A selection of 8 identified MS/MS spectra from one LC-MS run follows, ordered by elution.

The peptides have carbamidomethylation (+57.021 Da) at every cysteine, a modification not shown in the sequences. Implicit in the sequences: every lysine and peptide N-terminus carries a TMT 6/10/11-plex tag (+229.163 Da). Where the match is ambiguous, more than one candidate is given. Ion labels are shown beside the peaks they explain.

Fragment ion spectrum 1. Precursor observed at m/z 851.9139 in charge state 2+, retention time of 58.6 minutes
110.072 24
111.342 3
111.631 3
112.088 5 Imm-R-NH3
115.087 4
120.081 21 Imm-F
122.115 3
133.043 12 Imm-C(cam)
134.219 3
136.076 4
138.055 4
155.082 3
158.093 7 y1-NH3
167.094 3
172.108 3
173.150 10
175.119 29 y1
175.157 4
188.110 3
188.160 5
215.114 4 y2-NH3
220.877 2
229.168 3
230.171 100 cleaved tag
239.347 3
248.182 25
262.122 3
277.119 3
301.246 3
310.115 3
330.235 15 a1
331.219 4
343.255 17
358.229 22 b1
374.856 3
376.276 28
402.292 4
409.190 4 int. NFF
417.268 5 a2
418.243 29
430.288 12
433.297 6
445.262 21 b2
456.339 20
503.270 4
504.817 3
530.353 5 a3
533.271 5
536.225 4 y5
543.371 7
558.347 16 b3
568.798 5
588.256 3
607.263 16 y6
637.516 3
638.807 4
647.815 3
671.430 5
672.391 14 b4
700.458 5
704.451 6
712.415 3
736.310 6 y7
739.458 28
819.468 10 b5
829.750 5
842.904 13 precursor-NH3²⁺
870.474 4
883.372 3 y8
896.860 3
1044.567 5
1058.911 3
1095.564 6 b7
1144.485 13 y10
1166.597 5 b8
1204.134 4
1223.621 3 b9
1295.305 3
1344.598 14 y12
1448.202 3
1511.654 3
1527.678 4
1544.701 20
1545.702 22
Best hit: QSINFFEAGSCGR with an M+1 precursor - almost certain
Modifications: only the fixed ones
Bonds covered: 10 of 12
From protein: AP-3 complex subunit mu-1 (AP3M1, I3JTC7)
Position in protein: 278-290
Stretches of unproven order: S10-G12

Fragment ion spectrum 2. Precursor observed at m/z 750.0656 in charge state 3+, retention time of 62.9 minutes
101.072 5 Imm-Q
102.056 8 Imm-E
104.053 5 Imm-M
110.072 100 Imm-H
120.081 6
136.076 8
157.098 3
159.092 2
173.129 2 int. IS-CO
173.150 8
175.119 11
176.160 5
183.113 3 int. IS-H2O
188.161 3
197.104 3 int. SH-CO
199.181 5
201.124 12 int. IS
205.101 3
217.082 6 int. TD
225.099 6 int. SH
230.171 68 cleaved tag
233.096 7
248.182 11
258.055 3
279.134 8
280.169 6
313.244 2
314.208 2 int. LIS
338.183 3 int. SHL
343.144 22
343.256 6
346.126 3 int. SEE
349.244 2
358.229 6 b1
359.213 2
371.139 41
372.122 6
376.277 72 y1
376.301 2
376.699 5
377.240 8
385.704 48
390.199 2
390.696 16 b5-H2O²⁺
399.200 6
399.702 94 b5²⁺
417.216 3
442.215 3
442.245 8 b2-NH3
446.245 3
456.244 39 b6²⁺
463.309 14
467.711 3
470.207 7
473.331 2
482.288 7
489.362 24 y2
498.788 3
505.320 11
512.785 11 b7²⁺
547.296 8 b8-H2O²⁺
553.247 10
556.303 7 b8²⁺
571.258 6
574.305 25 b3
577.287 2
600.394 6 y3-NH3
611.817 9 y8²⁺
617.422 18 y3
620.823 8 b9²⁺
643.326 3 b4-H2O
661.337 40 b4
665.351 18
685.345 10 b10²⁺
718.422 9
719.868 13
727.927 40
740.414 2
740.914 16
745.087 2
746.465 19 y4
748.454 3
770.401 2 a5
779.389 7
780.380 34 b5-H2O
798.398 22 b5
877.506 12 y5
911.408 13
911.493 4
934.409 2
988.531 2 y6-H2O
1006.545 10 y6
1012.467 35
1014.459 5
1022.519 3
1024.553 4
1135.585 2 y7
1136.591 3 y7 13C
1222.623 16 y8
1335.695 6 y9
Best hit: QTDSHLISEEMEQLK with an M+2 precursor - almost certain
Modifications: only the fixed ones
Bonds covered: 13 of 14
From protein: Ribosome binding protein 1a (RRBP1, A0A669BKQ4)
Position in protein: 1002-1016
Stretches of unproven order: T2-D3

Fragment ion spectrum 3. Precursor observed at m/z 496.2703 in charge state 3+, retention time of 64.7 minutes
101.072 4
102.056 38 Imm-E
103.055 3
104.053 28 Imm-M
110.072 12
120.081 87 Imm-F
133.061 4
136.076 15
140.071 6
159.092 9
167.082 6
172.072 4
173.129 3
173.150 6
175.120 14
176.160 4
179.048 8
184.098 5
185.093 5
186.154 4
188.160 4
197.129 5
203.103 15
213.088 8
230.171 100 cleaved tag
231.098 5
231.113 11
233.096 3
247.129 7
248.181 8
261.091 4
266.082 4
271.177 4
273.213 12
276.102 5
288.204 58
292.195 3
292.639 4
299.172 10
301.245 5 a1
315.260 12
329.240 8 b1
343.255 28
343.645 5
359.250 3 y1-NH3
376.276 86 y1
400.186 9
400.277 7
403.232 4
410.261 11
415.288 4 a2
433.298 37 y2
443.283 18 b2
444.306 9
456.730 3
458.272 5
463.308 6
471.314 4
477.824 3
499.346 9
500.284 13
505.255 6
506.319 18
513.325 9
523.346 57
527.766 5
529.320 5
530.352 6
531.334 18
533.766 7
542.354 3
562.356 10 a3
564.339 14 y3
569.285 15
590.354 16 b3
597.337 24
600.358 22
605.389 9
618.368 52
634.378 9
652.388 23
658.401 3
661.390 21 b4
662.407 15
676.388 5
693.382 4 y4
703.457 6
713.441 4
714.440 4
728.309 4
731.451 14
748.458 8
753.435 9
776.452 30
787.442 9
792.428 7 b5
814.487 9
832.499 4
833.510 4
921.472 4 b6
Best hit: VNFAMEMGK with an M+2 precursor - highly likely
Modifications: only the fixed ones
Bonds covered: 8 of 8
From protein: Pyruvate kinase (PKM, A0A669EHI4)
Position in protein: 555-563
Stretches of unproven order: none

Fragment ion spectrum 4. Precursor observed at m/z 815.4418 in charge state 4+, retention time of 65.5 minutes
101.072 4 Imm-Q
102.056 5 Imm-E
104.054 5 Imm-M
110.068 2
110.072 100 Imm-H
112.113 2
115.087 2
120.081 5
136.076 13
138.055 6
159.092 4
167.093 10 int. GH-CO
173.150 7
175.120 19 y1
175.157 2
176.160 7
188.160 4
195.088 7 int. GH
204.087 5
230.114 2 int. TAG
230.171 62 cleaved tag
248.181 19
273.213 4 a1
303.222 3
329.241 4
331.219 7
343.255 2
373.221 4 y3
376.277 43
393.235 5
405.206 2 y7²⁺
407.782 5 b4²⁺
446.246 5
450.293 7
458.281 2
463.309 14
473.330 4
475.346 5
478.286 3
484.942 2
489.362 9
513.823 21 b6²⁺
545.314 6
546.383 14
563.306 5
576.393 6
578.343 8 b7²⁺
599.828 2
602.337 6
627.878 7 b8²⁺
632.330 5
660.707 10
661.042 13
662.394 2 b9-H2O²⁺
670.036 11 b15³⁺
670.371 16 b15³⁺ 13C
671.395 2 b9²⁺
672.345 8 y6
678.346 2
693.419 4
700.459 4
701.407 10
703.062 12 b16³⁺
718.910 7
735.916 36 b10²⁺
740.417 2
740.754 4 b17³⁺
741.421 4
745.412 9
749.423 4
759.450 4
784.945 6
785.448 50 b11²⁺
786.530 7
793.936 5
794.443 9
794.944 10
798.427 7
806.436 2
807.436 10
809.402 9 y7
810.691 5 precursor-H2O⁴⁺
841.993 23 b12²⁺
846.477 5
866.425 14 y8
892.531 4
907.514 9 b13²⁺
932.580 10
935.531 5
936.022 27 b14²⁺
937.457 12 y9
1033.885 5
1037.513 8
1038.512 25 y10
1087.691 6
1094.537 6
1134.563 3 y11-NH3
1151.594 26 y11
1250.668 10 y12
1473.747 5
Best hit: AGVKPDEVSEVIMGHVLTAGHGQNPTR with an M+1 precursor - almost certain
Modifications: only the fixed ones
Bonds covered: 19 of 26
From protein: Acetyl-CoA acetyltransferase 2 (ACAT2, A0A669B2S6)
Position in protein: 50-76
Stretches of unproven order: A1-K4, P5-D6, G22-N24, P25-T26

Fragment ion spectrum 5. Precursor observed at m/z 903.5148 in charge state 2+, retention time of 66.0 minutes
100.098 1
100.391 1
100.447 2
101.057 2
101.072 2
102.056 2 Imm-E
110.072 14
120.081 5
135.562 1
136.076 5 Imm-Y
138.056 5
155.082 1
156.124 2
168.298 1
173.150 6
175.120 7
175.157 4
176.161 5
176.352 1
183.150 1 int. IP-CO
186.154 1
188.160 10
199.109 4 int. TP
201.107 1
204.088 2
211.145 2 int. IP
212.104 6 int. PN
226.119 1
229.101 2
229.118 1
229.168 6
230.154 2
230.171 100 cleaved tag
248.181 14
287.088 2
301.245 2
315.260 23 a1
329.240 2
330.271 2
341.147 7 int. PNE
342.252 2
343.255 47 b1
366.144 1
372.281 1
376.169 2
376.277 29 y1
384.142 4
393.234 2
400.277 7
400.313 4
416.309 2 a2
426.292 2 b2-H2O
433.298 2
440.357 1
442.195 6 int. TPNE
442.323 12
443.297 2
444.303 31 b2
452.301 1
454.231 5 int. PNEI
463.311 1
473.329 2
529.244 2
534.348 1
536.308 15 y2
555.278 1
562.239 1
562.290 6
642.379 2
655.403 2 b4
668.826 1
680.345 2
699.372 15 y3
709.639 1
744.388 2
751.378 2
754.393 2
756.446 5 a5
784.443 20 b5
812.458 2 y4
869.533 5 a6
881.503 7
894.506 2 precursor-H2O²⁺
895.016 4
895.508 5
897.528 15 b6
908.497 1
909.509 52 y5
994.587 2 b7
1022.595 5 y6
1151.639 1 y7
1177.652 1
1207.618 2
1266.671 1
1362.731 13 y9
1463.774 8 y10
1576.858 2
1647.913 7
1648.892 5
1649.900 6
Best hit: ITPNEIPIYCK - almost certain
Modifications: only the fixed ones
Mass error: -0.7 ppm
Bonds covered: 9 of 10
From protein: Sodium/potassium-transporting ATPase subunit beta (ATP1B1, A0A669BNY2)
Position in protein: 219-229
Stretches of unproven order: P3-N4

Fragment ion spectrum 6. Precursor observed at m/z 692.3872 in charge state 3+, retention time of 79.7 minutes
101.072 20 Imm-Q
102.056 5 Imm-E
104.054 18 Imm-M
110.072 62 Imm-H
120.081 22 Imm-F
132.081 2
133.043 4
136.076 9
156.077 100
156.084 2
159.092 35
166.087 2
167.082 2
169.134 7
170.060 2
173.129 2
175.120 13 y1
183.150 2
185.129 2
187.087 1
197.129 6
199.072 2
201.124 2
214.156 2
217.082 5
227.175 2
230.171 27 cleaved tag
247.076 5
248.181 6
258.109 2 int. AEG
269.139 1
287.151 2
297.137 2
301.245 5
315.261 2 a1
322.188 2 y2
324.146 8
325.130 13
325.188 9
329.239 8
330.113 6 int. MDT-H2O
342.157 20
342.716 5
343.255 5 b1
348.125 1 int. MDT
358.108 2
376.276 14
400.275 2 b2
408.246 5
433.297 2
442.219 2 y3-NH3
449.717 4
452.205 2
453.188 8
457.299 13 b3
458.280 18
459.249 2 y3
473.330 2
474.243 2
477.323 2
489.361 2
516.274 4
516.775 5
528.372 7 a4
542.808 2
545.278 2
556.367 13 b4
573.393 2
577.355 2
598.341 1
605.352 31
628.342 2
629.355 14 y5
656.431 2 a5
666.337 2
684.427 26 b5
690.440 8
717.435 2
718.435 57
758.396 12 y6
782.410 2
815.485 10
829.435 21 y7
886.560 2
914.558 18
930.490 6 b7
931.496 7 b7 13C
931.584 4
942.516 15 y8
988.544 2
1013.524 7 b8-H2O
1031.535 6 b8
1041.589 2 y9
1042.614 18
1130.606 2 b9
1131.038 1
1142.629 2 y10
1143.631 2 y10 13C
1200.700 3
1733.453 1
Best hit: IGGVQMDTVLAEGLHFR with an M+3 precursor - highly likely
Modifications: only the fixed ones
Bonds covered: 14 of 16
From protein: Prohibitin (PHB2, I3JLJ6)
Position in protein: 64-80
Stretches of unproven order: M6-D7, G13-L14

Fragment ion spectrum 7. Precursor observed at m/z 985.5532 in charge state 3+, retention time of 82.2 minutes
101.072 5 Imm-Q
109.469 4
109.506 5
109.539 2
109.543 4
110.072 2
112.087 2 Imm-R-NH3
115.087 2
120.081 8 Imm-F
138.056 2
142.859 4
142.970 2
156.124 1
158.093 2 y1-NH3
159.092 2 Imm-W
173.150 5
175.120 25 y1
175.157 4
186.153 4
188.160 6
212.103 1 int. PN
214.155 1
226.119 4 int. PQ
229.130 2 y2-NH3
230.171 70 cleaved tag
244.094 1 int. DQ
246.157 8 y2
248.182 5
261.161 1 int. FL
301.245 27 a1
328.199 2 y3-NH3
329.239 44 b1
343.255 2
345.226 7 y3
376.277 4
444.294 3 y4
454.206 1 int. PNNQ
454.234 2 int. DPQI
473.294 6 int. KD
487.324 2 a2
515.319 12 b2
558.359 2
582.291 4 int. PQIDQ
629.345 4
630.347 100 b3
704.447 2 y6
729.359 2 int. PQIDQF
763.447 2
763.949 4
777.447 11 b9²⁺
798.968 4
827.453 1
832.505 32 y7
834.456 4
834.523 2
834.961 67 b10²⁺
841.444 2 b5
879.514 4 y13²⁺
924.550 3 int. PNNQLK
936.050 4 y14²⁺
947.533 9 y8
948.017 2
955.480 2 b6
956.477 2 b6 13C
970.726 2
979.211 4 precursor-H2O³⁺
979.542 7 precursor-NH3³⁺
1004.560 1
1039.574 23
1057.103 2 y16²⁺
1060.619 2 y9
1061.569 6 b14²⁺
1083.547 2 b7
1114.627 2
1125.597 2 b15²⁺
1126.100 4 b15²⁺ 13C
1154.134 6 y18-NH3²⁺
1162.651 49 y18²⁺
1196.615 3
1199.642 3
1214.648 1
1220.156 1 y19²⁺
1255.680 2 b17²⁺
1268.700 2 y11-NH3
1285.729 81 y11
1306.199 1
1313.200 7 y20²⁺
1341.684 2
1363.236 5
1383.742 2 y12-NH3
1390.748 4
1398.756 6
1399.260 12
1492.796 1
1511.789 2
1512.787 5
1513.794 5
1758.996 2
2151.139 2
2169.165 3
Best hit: VWDPNNQLKDPQIDQFLVVAR with an M+1 precursor - almost certain
Modifications: only the fixed ones
Bonds covered: 17 of 20
From protein: Metastasis associated 1 family, member 2 (MTA2, A0A669B820)
Position in protein: 182-202
Stretches of unproven order: P4-N5, P11-Q12, F16-L17

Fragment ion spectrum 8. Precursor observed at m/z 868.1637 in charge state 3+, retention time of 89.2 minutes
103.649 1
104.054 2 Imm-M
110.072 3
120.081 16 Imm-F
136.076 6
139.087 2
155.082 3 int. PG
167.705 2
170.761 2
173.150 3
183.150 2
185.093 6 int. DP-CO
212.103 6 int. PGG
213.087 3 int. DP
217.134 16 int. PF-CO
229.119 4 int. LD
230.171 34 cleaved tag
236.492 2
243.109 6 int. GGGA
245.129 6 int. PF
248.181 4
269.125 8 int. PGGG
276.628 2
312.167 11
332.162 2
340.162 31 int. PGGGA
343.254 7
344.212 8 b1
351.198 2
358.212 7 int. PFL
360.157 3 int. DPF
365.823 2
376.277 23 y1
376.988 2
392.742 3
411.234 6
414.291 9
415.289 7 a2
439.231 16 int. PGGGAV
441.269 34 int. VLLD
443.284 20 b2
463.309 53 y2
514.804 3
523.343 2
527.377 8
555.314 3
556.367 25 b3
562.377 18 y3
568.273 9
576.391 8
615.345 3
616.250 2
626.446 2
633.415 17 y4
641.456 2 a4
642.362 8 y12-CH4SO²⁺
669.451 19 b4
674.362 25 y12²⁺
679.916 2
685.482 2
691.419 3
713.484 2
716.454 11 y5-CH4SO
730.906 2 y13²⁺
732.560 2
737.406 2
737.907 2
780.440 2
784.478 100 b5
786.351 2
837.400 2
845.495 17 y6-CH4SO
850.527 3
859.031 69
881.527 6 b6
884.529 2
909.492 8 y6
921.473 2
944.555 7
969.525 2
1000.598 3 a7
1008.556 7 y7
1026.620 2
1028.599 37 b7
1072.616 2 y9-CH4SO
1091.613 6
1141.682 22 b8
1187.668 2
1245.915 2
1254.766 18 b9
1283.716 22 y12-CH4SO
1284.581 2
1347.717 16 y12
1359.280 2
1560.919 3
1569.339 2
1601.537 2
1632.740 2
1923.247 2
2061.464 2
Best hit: NVLLDPFLLPGGGAVEM(+15.99)AVSK with an M+1 precursor - almost certain
Modifications: oxidation on M17
Bonds covered: 15 of 20
From protein: T-complex protein 1 subunit gamma (CCT3, A0A669EHC3)
Position in protein: 400-420
Stretches of unproven order: P10-A14, E16-M17

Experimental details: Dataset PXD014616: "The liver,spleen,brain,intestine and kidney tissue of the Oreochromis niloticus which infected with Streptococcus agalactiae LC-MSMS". Material from Oreochromis niloticus niloticus was analysed. Nile tilapia were infected with a virulent Streptococcus agalactiae strain (HN016) or its attenuated passage-derived strain (YM001), alongside uninfected controls, to study how the pathogen causes acute meningitis. Host tissues were analysed by TMT-labelled quantitative proteomics with high-pH peptide fractionation. Recorded for this sample: fraction: 5. The protein sample was treated with trypsin for digestion. MS2 spectra: HCD, acquired on Q Exactive.